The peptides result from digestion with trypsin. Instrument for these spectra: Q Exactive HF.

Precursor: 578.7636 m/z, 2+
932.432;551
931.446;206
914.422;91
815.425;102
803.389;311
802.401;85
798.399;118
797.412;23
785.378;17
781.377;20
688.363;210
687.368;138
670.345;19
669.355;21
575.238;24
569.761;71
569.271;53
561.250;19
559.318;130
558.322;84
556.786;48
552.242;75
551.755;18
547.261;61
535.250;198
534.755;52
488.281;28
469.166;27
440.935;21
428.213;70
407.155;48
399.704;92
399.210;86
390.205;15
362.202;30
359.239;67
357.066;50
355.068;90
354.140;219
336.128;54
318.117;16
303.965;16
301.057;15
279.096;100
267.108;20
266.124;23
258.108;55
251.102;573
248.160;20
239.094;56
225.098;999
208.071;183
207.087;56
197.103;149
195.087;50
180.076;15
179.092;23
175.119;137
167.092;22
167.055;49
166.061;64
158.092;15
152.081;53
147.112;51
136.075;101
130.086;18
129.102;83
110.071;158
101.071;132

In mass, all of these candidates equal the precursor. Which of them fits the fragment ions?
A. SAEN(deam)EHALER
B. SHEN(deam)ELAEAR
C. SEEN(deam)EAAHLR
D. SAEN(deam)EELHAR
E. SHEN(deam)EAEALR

The answer is E. The b and y ion matches total 3 for A, 9 for B, 2 for C, 2 for D and 11 for E.

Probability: 99%
Ion assignments:
110.071: imm(H)
158.092: y_1-NH3+
175.119: y_1+
197.103: a_2+
207.087: b_2-H2O+
225.098: b_2+
267.108: internal HE
336.128: b_3-H2O+
354.140: b_3+
359.239: y_3+
469.166: b_4+
488.281: y_4+
535.250: y_9++
559.318: y_5+
569.761: precursor-H2O++
670.345: y_6-H2O+
688.363: y_6+
785.378: y_7-H2O+
803.389: y_7+
914.422: y_8-H2O+
932.432: y_8+